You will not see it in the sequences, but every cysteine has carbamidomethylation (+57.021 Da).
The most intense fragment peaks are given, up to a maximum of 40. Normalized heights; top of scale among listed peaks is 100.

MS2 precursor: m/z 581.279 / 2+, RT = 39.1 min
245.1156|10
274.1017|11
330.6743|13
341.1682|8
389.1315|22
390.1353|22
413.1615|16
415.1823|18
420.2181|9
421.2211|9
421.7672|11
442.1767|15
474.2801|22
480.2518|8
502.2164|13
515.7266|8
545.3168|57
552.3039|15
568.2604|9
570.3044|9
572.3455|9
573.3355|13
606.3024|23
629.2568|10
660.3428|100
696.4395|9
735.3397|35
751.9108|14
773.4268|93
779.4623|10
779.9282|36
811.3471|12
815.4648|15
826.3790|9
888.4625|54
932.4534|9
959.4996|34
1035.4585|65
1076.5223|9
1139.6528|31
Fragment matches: [(274.1017, "b3"), (330.6743, "y5^2+"), (389.1315, "b4"), (415.1823, "int DADL"), (474.2801, "y3"), (480.2518, "y8^2+"), (502.2164, "b5"), (545.3168, "y4"), (660.3428, "y5"), (773.4268, "y6"), (888.4625, "y7"), (959.4996, "y8")]
Top candidate: SDADLDAWIR - confident
Modifications: none
Calculated mass: 1160.5462 Da
Cleavages seen: 6 of 9
Measured neutral mass: 1160.543 Da

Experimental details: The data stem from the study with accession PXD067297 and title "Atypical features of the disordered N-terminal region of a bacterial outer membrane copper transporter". Organism: Caulobacter vibrioides NA1000. The sample: strain: NA1000; medium: PYE. Peptides were generated by digestion with trypsin. Note that the instrument was timsTOF Pro.